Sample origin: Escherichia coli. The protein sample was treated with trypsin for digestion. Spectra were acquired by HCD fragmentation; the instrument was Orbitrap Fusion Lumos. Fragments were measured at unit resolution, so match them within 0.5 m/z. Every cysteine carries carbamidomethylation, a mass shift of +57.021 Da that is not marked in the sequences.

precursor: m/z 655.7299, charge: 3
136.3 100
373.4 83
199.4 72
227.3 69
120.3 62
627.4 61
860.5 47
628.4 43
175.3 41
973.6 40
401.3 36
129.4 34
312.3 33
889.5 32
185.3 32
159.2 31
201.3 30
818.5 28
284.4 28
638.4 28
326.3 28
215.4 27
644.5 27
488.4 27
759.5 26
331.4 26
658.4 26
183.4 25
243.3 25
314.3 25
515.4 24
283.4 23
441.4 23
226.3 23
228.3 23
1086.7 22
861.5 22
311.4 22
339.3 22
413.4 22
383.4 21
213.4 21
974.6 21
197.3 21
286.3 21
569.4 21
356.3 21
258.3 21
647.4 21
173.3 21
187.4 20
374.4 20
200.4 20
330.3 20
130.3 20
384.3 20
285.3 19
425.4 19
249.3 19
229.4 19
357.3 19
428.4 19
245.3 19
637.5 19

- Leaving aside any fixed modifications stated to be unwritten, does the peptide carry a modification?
  None to report.

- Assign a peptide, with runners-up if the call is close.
  ILVLGVGNILLTDEAIGVR
Certainty: secure

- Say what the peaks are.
  199.4 = a2; 227.3 = b2; 627.4 = y6-NH3; 860.5 = y8; 175.3 = y1; 973.6 = y9; 326.3 = b3; 644.5 = y6; 759.5 = y7; 331.4 = y3; 515.4 = y5; 1086.7 = y10; 861.5 = y8 isotope; 974.6 = y9 isotope; 258.3 = y5++

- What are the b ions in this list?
  b2 and b3.

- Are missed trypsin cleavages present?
  None were missed.

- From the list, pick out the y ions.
  y1, y3, y5, y6, y7, y8, y9 and y10.

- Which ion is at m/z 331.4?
  The ion y3 accounts for m/z 331.4: the last 3 residues (GVR), charge 1+.